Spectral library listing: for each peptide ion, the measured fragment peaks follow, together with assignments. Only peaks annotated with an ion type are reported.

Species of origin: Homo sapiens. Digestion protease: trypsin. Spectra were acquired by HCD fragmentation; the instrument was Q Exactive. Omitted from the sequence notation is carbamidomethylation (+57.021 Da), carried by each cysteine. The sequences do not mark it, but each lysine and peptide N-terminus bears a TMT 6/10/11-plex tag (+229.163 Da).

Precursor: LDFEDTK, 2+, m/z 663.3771
102.055	114	immonium E
120.081	253	immonium F
230.171	999	tag ion
315.259	72	a(1)
343.255	126	b(1)
376.277	346	y(1)
458.284	152	b(2)
477.325	170	y(2)
849.417	93	b(5)
868.463	69	y(5)
Est. probability: 90%

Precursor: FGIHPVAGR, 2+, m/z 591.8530
110.072	717	immonium H
112.087	93	immonium R-NH3
158.093	141	y(1)-NH3
169.134	289	int PV-CO
175.119	349	y(1)
197.129	138	int PV
230.171	999	tag ion
235.120	107	int HP
268.166	147	int PVA
286.151	126	y(3)-NH3
303.177	81	y(3)
342.706	184	b(4)++
349.245	117	a(1)
377.239	125	b(1)
434.261	434	b(2)
440.765	94	b(6)++
482.273	121	y(5)-NH3
499.298	494	y(5)
519.350	291	a(3)
547.348	539	b(3)
636.360	170	y(6)
656.411	197	a(4)
684.404	480	b(4)
806.463	219	y(8)
Est. probability: 99%

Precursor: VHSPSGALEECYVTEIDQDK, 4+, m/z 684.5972
101.072	202	immonium Q
102.055	172	immonium E
133.043	150	immonium C(cam)
136.076	999	immonium Y
230.171	296	tag ion
231.098	101	int TE
376.277	497	y(1)
397.723	99	b(6)++
433.242	339	b(7)++
489.782	222	b(8)++
491.304	262	y(2)
553.331	144	b(3)
554.305	326	b(9)++
602.338	125	y(3)-NH3
618.826	281	b(10)++
698.841	179	b(11)++
734.389	362	y(4)
847.476	114	y(5)
865.477	138	b(7)
978.556	128	b(8)
Est. probability: 99%

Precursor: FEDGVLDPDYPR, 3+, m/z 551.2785
102.055	151	immonium E
120.081	525	immonium F
136.076	265	immonium Y
175.120	356	y(1)
185.092	116	int DP-CO
213.088	214	int DP
229.118	89	int LD
230.171	380	tag ion
255.146	202	y(2)-NH3
272.173	173	y(2)
324.162	168	y(5)++
349.244	68	a(1)
377.240	80	b(1)
435.236	679	y(3)
506.279	86	b(2)
621.310	517	b(3)
647.316	710	y(5)
678.331	999	b(4)
749.404	387	a(5)
777.401	368	b(5)
Est. probability: 99%

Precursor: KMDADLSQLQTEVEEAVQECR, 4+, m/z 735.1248
101.071	224	immonium Q
102.055	164	immonium E
175.119	121	y(1)
229.118	120	int DL
230.170	172	tag ion
231.098	130	int TE
335.150	227	y(2)
417.252	183	b(3)++
510.284	713	b(5)++
566.826	320	b(6)++
592.251	291	y(4)
601.336	346	b(7)-H2O++
610.343	389	b(7)++
665.366	403	b(8)-H2O++
674.372	999	b(8)++
691.315	257	y(5)
730.914	398	b(9)++
762.356	296	y(6)
794.943	204	b(10)++
891.399	259	y(7)
1020.435	302	y(8)
1119.511	166	y(9)
Est. probability: 99%